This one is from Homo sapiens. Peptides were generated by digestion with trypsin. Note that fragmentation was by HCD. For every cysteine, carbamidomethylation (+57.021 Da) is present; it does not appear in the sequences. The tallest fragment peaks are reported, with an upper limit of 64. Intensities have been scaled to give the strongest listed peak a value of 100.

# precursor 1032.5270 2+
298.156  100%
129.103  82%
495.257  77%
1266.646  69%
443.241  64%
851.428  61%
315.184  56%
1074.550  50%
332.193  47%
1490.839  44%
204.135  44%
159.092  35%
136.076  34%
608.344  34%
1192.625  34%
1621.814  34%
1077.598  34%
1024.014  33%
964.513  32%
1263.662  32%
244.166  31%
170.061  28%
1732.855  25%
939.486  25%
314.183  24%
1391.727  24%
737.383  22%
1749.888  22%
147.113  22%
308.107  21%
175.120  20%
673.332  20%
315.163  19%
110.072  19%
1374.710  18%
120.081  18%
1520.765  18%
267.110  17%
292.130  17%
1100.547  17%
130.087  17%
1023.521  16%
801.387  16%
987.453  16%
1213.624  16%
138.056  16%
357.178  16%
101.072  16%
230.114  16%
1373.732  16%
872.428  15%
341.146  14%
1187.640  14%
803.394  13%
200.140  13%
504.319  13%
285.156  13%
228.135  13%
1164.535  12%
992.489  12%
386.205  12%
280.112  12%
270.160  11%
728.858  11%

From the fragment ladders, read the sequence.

Converting the precursor at m/z 1032.5270 (2+) to neutral mass gives 2063.039 Da.

y ladder (C-terminus first), start = water + proton (19.018):
y1 147.113: +128.095 = K
y2 204.135: +57.022 = G
y3 332.193: +128.058 = Q
y4 495.257: +163.064 = Y
y5 608.344: +113.087 = L/I
y6 737.383: +129.039 = E
y7 851.428: +114.045 = N
y8 964.513: +113.085 = L/I
y9 1077.598: +113.085 = L/I
y10 1192.625: +115.027 = D
y11 1263.662: +71.037 = A
y12 1391.727: +128.065 = Q
y13 1520.765: +129.038 = E
y14 1621.814: +101.049 = T
End of the y ladder to MH+: 442.23 = a gap that this step does not resolve

b series read N-terminus first; origin at a proton (1.007):
b2 315.184: +314.177 = a mass that would fit K + W
b3 443.241: +128.057 = Q
b5 673.332: +230.091 = a mass that would fit E + T, or M + V
b6 801.387: +128.055 = Q
b7 872.428: +71.041 = A
b8 987.453: +115.025 = D
b9 1100.547: +113.094 = L/I
b10 1213.624: +113.077 = L/I
b 1732.855: +519.231 = a gap that this step does not resolve
MH+ less water exceeds the last b ion by 313.18, corresponding to a gap that this step does not resolve

Combined: <gap 314.177>QTEQADLLNELYQGK. These steps give only the mass of each gap. Mass does not tell L from I, so L stands for either.

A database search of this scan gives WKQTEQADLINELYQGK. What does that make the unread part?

- WK: calculated 314.174, observed 314.177
Peptide mass: 2063.032 Da (calculated).

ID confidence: 0.99
Fragment ions: immonium Q (101.072), y1-H2O (129.103), y1-NH3 (130.087), immonium Y (136.076), y1 (147.113), immonium W (159.092), internal IN-CO (200.140), y2 (204.135), internal IN (228.135), internal QT (230.114), internal YQ (292.130), b2-NH3 (298.156), y3-H2O (314.183), b2 (315.184), y3 (332.193), internal INE (357.178), b3 (443.241), y4 (495.257), y5 (608.344), b5 (673.332), b12 2+ (728.858), y6 (737.383), b6 (801.387), y7 (851.428), b7 (872.428), y16 2+ (939.486), y8 (964.513), b8 (987.453), p-H2O 2+ (1023.521), p-NH3 2+ (1024.014), y9 (1077.598), b9 (1100.547), y10 (1192.625), b10 (1213.624), y11 (1263.662), y12 (1391.727), y13 (1520.765), y14 (1621.814), b14 (1732.855)